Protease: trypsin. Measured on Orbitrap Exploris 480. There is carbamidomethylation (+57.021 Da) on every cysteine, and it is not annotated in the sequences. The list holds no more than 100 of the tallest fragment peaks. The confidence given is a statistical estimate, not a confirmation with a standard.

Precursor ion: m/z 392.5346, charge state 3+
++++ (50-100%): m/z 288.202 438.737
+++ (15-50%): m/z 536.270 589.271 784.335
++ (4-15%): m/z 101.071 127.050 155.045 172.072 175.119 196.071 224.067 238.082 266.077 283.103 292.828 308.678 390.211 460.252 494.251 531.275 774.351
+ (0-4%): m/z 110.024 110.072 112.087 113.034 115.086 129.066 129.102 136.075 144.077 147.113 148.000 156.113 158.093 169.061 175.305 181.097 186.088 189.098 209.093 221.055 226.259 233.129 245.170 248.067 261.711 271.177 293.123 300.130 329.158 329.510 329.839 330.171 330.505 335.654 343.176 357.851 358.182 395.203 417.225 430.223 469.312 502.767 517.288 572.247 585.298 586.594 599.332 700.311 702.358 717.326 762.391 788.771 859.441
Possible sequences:
1) NGQPYRGDLR - 99%
Molecular formula: C49H78N18O16; Order not fixed by the main ion series: G7-D8
Peak identities: 288.202 -> y2 | 438.737 -> y7++ | 589.271 -> internal PYRGD | 172.072 -> b2 | 531.275 -> y9++ | 390.211 -> y6++ | 175.119 -> y1 | 155.045 -> b2-NH3 | 292.828 -> y7+++ | 101.071 -> imm. Q | 494.251 -> y8-NH3++ | 308.678 -> y5++ | 460.252 -> y4 | 283.103 -> b3-NH3 | 762.391 -> y6-NH3 | 144.077 -> a2 | 430.223 -> y7-NH3++ | 112.087 -> imm. R-NH3 | 502.767 -> y8++ | 136.075 -> imm. Y | 158.093 -> y1-NH3 | 186.088 -> internal GQ | 271.177 -> y2-NH3 | 702.358 -> internal PYRGDL | 859.441 -> y7-NH3 | 300.130 -> b3 | 329.158 -> internal RGD | 417.225 -> internal PYR